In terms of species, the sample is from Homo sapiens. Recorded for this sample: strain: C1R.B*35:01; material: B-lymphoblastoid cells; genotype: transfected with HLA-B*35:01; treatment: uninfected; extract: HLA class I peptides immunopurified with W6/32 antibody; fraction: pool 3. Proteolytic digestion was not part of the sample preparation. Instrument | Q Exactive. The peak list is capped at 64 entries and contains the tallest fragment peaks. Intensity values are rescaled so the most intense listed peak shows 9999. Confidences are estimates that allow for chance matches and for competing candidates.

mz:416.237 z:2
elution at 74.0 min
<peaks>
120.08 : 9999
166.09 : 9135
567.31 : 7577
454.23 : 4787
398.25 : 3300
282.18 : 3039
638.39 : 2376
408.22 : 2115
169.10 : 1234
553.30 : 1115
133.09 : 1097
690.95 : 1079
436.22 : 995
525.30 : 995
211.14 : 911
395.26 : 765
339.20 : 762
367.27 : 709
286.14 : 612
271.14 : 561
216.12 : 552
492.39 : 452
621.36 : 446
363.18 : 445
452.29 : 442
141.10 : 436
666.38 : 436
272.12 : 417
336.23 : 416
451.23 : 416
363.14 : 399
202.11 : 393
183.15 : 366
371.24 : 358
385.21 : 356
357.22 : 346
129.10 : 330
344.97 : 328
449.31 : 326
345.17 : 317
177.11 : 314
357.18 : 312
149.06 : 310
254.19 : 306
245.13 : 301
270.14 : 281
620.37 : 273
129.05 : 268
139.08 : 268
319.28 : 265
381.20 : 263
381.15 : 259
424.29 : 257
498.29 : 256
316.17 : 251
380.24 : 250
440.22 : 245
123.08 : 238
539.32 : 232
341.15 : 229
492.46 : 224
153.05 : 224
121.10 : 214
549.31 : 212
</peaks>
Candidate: LPALGDVF
Assignment confidence: near certain, 98%
PTMs: none
Chemical formula: C40H62N8O11
Explained intensity: 52%
Backbone bonds with an ion: 6 of 7
Species: Homo sapiens
Neutral mass: 830.459 Da
Order not fixed by the main ion series: L1-P2
Interpreted peaks:
y1 166.09
a2 183.15
b2 211.14
a3 254.19
int(GDV) 272.12
b3 282.18
int(LGD) 286.14
int(PALG) 339.20
int(ALGD) 357.18
a4 367.27
int(LGDV) 385.21
b4 395.26
a5 424.29
b5 452.29
int(PALGD) 454.23
a6 539.32
b6-H2O 549.31
int(PALGDV) 553.30
b6 567.31
a7 638.39
b7 666.38